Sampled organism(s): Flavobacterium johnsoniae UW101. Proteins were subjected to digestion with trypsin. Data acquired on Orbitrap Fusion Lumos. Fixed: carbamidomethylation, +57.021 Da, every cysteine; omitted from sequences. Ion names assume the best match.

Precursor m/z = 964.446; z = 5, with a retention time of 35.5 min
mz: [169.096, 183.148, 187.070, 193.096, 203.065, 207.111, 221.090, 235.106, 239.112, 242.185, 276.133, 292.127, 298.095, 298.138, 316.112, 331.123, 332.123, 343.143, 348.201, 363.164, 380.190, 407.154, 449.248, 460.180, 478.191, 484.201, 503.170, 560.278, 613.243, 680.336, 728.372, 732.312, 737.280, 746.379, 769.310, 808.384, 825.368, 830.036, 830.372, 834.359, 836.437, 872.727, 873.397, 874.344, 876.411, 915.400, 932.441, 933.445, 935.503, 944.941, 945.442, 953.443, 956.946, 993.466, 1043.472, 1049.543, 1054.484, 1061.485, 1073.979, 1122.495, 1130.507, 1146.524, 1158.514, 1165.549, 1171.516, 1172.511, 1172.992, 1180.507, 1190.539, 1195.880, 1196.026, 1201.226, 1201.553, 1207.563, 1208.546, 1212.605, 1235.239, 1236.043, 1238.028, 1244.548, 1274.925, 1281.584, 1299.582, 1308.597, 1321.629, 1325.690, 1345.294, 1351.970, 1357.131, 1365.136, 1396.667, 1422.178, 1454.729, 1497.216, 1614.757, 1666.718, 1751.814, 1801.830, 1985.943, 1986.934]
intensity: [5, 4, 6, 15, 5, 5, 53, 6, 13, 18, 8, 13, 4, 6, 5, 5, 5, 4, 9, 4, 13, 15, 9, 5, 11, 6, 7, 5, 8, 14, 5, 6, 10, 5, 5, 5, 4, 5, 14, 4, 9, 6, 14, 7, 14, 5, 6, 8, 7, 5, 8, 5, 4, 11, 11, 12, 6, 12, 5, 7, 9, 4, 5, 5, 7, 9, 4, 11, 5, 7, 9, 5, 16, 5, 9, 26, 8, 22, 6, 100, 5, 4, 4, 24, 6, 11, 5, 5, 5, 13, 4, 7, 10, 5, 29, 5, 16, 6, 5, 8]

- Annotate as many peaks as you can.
  y5 at 680.336 | y6 +R at 836.437 | y7 +V at 935.503 | y8 +N at 1049.543 | y9 +Y at 1212.605 | y10 +I at 1325.690 | y11 +E at 1454.729 | y12 +C at 1614.757 | y13 +H at 1751.814 | y13++ at 876.411 | y14++ +H at 944.941 | y15 +P at 1985.943 | y15++ at 993.466 | y17++ +NC at 1130.507 | y18++ +M at 1196.026 | y19++ +P at 1244.548 | y19+++ at 830.036 | y20++ +K at 1308.597 | y20+++ at 872.727 | y21++ +L at 1365.136 | y29+++ at 1201.226 | b2 +YG at 221.090 | b3 +A at 292.127 | b4 +D at 407.154 | b7 +SFQ at 769.310 | b17++ at 915.400 | y19-NH3++ at 1236.043 | y20-H2O++ at 1299.582 | a2 at 193.096 | int. PA at 169.096 | int. AD at 187.070 | int. DS at 203.065 | int. SF-CO at 207.111 | int. SF at 235.106 | int. HT at 239.112 | int. LK at 242.185 | int. FQ at 276.133 | int. HC at 298.095 | int. PAE at 298.138 | int. EGE at 316.112 | int. GADS at 331.123 | int. PMN at 343.143 | int. PIH at 348.201 | int. SFQ at 363.164 | int. PIHT at 449.248 | int. DSFQ at 478.191 | int. PAEGE at 484.201 | int. PMNC at 503.170 | int. PAEGEE at 613.243 | int. PMNCPH at 737.280 | y19+++ iso1 at 830.372 | y14++ iso1 at 945.442 | y29+++ iso1 at 1201.553 | y15 iso1 at 1986.934

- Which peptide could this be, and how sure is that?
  {"YGADSFQPIHTPAEGEEFLLKPMNCPHHCEIYNVRPWSYK": "secure, 99%"}

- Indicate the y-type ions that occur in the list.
  y5, y6, y7, y8, y9, y10, y11, y12, y13, y14, y15, y17, y18, y19, y20, y21 and y29.

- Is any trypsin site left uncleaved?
  There are none.

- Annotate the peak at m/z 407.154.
  The ion at m/z 407.154 is b4, corresponding to the first 4 residues (YGAD), charge 1+.